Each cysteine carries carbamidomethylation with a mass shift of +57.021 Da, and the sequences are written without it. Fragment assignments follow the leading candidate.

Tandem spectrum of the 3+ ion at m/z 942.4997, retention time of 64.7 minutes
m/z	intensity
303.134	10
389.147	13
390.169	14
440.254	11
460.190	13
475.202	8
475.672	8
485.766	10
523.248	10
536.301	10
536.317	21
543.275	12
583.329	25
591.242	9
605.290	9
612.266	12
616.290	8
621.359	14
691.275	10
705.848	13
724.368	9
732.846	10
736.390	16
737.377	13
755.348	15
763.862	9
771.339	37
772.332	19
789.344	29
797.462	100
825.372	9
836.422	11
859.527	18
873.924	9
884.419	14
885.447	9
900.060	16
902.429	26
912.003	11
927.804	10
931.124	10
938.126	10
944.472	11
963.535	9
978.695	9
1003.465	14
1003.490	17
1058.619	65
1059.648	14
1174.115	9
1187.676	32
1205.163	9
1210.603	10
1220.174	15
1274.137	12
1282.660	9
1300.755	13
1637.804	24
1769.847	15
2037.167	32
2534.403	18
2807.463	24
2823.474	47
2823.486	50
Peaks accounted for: b3 389.147 | b4 460.190 | y5 621.359 | b7-18 771.339 | b7 789.344 | y14^2 797.462 | b8-18 884.419 | b8 902.429 | b9 1003.465 | y9 1058.619 | y10 1187.676 | y11 1300.755 | b15 1637.804
Interpretation: DCLAETVITNNPPVIEPLINYTIPK selected as M+1 (75%) or DCLAETVITNN[Deamidated]PPVIEPLINYTIPK (10%)
Protein: T9SS C-terminal target domain-containing protein (D1632_17435, A0A3M7L7U5)
Protein's organism: Chryseobacterium nematophagum
Observed mass: 2824.477 Da (M+1 peak)

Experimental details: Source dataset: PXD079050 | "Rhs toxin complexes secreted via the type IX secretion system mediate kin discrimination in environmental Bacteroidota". Organism of origin: Chryseobacterium nematophagum. The sample: material: culture supernatant (secreted proteins); genotype: wild type; time: overnight culture; extract: TCA precipitation. Protease: trypsin. The peptides were measured on timsTOF HT.